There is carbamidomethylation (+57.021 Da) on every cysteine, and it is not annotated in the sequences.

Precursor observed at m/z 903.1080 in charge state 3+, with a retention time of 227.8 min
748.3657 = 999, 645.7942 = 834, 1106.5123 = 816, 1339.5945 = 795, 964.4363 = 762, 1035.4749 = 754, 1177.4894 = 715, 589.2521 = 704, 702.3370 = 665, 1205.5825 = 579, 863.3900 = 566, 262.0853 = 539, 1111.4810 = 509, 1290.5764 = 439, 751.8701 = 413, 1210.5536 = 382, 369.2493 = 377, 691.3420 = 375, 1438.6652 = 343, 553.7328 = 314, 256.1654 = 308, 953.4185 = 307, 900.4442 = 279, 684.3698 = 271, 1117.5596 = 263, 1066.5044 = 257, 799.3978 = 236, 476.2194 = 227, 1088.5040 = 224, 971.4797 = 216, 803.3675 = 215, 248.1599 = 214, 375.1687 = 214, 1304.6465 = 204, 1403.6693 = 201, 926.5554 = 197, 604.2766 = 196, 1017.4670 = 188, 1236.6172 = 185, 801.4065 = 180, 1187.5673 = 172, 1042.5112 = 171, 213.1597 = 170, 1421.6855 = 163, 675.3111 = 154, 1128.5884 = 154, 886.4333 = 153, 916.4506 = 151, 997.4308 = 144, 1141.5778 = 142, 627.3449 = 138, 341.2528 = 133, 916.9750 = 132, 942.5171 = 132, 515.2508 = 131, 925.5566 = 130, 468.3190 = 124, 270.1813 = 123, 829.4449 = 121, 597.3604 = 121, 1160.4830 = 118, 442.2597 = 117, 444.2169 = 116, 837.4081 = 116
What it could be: {"NM(ox)ITGAAQMDGAILVVAATDGPM(ox)AQTK": "75%"}
Neutral mass: 2706.302 Da
Fragment ions:
  213.16 LV internal
  248.16 y2
  262.09 b2
  270.18 VVA internal
  375.17 b3
  476.22 b4
  604.28 b6
  627.34 y6-CH4SO
  675.31 b7
  684.37 y7-CH4SO
  691.34 y6
  748.37 y7
  799.40 y8-CH4SO
  803.37 b8
  863.39 y8
  900.44 y9-CH4SO
  964.44 y9
  971.48 y10-CH4SO
  1017.47 y10-H2O
  1035.47 y10
  1042.51 y11-CH4SO
  1088.50 y11-H2O
  1106.51 y11
  1141.58 y12-CH4SO
  1177.49 b12
  1187.57 y12-H2O
  1205.58 y12
  1290.58 b13
  1304.65 y13
  1403.67 b14

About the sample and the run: Proteolysis was carried out with trypsin. Note that the data were acquired on Q Exactive with HCD fragmentation.